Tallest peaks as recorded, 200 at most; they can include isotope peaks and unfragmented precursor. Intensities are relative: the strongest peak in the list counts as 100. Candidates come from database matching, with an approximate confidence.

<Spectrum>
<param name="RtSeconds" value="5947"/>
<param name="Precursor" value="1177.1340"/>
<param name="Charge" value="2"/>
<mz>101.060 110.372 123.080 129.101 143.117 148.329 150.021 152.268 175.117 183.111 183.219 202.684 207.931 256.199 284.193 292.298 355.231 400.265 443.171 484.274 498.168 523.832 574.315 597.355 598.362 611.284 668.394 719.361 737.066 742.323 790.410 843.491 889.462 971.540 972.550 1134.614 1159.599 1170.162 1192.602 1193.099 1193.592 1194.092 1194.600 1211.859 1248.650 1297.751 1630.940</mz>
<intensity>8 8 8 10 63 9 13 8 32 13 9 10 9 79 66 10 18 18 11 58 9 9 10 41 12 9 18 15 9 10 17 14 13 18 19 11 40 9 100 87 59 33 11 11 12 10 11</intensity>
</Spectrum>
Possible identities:
1) [+57.0215]-ILAELAVNDPNAFAALVEVAQK (40%)
Observed mass: 2352.253 Da
Explained peaks: 129.101 y1-H2O, 143.117 a1, 256.199 a2, 284.193 b2, 355.231 b3, 484.274 b4, 574.315 y5, 597.355 b5, 598.362 b5 13C, 668.394 b6

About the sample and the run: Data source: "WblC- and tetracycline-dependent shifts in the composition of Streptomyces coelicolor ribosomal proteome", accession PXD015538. Taxonomy: Streptomyces coelicolor A3(2). Experimental condition: strain: A3(2); material: 70S ribosome fraction; genotype: wblC deletion mutant; treatment: tetracycline; dose: 0.25 µg/ml; time: 2 h. Protease: trypsin. Spectra from Q Exactive, fragmentation method HCD.